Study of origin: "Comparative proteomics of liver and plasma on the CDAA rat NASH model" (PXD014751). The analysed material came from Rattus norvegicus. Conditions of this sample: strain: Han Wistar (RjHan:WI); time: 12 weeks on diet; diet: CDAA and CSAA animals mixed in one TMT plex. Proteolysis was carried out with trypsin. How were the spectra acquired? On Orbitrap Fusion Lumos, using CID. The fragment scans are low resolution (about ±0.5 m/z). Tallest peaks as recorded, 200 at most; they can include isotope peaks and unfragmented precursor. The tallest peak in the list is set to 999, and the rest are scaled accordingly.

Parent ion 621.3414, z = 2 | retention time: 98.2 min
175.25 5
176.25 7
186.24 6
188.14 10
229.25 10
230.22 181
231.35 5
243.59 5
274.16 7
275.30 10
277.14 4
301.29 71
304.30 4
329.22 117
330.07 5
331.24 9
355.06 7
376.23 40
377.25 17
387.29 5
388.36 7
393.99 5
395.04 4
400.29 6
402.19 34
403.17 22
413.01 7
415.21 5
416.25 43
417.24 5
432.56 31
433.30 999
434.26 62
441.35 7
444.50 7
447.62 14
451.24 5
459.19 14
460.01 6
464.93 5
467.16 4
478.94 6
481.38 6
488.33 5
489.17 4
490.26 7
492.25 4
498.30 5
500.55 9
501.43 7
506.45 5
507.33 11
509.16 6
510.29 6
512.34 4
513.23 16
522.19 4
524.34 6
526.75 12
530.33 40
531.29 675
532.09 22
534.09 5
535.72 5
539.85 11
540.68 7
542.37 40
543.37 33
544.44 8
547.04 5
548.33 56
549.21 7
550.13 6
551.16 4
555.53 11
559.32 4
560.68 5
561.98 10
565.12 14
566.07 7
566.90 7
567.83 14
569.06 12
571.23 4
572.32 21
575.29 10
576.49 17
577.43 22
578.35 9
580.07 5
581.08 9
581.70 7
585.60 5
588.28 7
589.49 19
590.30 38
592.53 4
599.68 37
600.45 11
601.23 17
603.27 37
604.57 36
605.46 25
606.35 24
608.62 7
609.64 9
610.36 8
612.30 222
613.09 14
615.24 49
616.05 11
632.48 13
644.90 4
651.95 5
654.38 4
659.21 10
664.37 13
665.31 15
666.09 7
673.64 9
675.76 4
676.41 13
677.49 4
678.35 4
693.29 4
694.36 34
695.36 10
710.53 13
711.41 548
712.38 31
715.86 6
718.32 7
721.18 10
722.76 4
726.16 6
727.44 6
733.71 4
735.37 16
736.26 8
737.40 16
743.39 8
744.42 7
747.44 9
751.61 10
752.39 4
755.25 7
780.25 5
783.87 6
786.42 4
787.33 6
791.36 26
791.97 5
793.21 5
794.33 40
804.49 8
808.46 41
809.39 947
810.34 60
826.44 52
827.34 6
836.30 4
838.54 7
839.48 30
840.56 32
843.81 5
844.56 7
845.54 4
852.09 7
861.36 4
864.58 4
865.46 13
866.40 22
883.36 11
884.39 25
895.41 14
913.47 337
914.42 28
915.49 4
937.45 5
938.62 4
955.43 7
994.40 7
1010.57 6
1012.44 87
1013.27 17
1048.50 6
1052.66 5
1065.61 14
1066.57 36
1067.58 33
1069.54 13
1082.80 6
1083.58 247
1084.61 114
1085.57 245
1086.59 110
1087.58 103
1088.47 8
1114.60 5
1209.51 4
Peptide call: (+229.16)-VSDYDGK(+229.16)
Conf.: 0.99
Alternatives: -
Modifications: a TMT 6/10/11-plex tag on the N-terminus and a TMT 6/10/11-plex tag on K7 | Elemental formula: C49[13C]8H90N10[15N]2O18 | Mass error: -1.8 ppm | Share of listed intensity explained: 60% | Source protein: Protein disulfide-isomerase (P4hb, P04785) | Position in protein: 267-273 | Measured neutral mass: 1240.668 Da | Specificity: one end was not made by the enzyme
Annotated peaks:
301.29 a(1)
329.22 b(1)
376.23 y(1)
433.30 y(2)
434.26 y(2) 13C
530.33 y(3)-H2O
531.29 b(3)
532.09 b(3) 13C
548.33 y(3)
549.21 y(3) 13C
612.30 parent-H2O++
711.41 y(4)
712.38 y(4) 13C
791.36 b(5)-H2O
808.46 y(5)-H2O
809.39 b(5)
810.34 b(5) 13C
826.44 y(5)
827.34 y(5) 13C
866.40 b(6)
913.47 y(6)
914.42 y(6) 13C